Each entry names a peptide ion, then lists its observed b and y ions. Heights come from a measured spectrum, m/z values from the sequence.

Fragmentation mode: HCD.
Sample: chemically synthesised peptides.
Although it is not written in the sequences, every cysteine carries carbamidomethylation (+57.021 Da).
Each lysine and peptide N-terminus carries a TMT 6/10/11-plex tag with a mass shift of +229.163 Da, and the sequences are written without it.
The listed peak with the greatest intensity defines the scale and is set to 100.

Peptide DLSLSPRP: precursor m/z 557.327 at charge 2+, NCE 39
116.071 41 y1
272.172 9 y2
345.197 85 b1
369.224 27 y3
456.257 18 y4
458.281 28 b2
499.795 100 b7^2+
545.313 75 b3
569.341 9 y5
656.373 22 y6
658.397 68 b4
745.429 81 b5
769.457 67 y7
842.482 5 b6

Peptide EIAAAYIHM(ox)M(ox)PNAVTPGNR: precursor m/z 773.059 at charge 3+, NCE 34
175.119 13 y1
289.162 1 y2
346.183 2 y3
359.213 17 b1
443.236 55 y4
463.246 8 y9^2+
472.297 12 b2
536.764 1 y10^2+
543.334 14 b3
544.284 27 y5
549.811 89 b8^2+
614.371 28 b4
623.329 46 b9^2+
643.352 15 y6
678.811 10 y12^2+
685.408 80 b5
696.846 17 b10^2+
714.389 14 y7
735.353 2 y13^2+
802.394 4 b12^2+
828.432 9 y8
837.913 3 b13^2+
848.472 97 b6
887.447 3 b14^2+
925.485 100 y9
961.556 74 b7
1072.520 13 y10
1098.615 5 b8
1219.556 3 y11
1356.615 2 y12

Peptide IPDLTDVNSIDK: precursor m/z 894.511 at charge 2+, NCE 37
343.254 100 b1
376.276 71 y1
440.307 1 b2
491.303 23 y2
555.334 36 b3
604.387 10 y3
668.418 6 b4
691.419 17 y4
723.388 3 y11^2+
769.466 4 b5
805.462 25 y5
884.493 21 b6
904.530 25 y6
983.561 5 b7
1019.557 10 y7
1097.604 4 b8
1120.605 11 y8
1184.636 3 b9
1233.689 16 y9
1297.720 2 b10
1348.716 3 y10
1412.747 7 b11
1445.769 53 y11

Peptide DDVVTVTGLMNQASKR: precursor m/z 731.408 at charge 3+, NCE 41
175.119 39 y1
310.208 1 y3^2+
345.197 26 b1
345.727 3 y4^2+
460.224 100 b2
466.777 4 y6^2+
532.298 5 y7^2+
559.292 55 b3
617.350 7 y9^2+
619.409 2 y3
658.361 49 b4
667.874 10 y10^2+
690.446 8 y4
717.408 6 y11^2+
759.409 44 b5
767.932 7 y12^2+
858.477 13 b6
867.001 3 y14^2+
924.514 2 y15^2+
932.547 11 y6
959.525 7 b7
1016.546 17 b8
1063.588 12 y7
1129.630 6 b9
1233.693 13 y9
1334.741 16 y10
1433.810 5 y11
1534.857 9 y12

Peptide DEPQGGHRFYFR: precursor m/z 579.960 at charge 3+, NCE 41
175.119 81 y1
322.187 10 y2
345.197 53 b1
394.714 3 y5^2+
463.243 5 y6^2+
474.240 100 b2
475.730 3 b7^2+
485.251 17 y3
491.754 3 y7^2+
520.265 5 y8^2+
553.781 15 b8^2+
571.292 11 b3
584.294 2 y9^2+
627.315 8 b9^2+
632.319 39 y4
632.820 52 y10^2+
697.342 32 y11^2+
699.351 11 b4
708.847 7 b10^2+
756.373 13 b5
782.381 9 b11^2+
813.394 21 b6
950.453 5 b7
1264.633 2 y10

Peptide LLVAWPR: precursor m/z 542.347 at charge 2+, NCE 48
175.119 32 y1
272.172 42 y2
343.254 72 b1
456.338 100 b2
458.251 6 y3
529.288 10 y4
555.407 88 b3
626.444 52 b4
628.357 8 y5
741.441 10 y6
812.523 2 b5

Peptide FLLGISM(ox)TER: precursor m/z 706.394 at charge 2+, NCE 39
175.119 89 y1
304.162 24 y2
377.239 100 b1
405.209 15 y3
490.323 73 b2
603.407 39 b3
660.428 70 b4
773.512 33 b5
809.382 3 y7
860.544 20 b6
922.466 3 y8
1035.550 3 y9

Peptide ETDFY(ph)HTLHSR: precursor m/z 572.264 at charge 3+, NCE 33
175.119 100 y1
262.151 59 y2
375.704 45 y6^2+
399.210 73 y3
512.294 73 y4
551.726 40 b6^2+
570.753 45 y8^2+
575.287 69 b3
602.250 49 b7^2+
613.342 91 y5
722.356 50 b4
750.401 25 y6
770.837 17 b10^2+
965.385 39 b5

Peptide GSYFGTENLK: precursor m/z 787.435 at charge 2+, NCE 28
287.192 33 b1
374.224 50 b2
376.276 100 y1
489.360 33 y2
537.287 67 b3
603.403 50 y3
684.355 50 b4
732.445 17 y4
741.377 17 b5
833.493 17 y5
890.514 67 y6
971.467 33 b7
1037.583 33 y7
1085.510 33 b8
1198.594 17 b9

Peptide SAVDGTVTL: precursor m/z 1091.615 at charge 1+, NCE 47
233.150 2 y2
317.202 100 b1
388.239 58 b2
487.308 11 b3
602.335 28 b4
659.356 10 b5
760.404 1 b6

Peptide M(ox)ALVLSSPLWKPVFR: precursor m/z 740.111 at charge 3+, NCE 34
175.119 50 y1
322.187 6 y2
377.206 27 b1
438.287 16 y5^2+
448.243 10 b2
518.309 83 y4
531.327 25 y6^2+
561.327 25 b3
636.395 100 y8^2+
660.395 41 b4
679.911 43 y9^2+
723.427 50 y10^2+
773.479 17 b5
779.969 39 y11^2+
829.503 36 y12^2+
851.012 59 b11^2+
860.511 12 b6
875.566 30 y5
886.045 22 y13^2+
921.564 47 y14^2+
947.543 19 b7
949.073 9 b13^2+
1022.607 16 b14^2+
1061.646 21 y6
1174.730 10 y7
1271.783 19 y8

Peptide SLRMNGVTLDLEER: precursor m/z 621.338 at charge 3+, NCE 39
175.119 69 y1
293.697 9 b3^2+
304.162 63 y2
317.202 4 b1
359.218 5 b4^2+
416.239 3 b5^2+
430.286 8 b2
444.750 6 b6^2+
494.284 7 b7^2+
544.808 17 b8^2+
546.288 44 y4
601.350 8 b9^2+
658.863 100 b10^2+
661.315 17 y5
715.405 14 b11^2+
774.399 10 y6
779.927 15 b12^2+
844.448 11 b13^2+
875.447 21 y7
888.492 5 b6
974.515 3 y8
1031.537 4 y9
1088.608 4 b8
1145.580 3 y10
1316.719 3 b10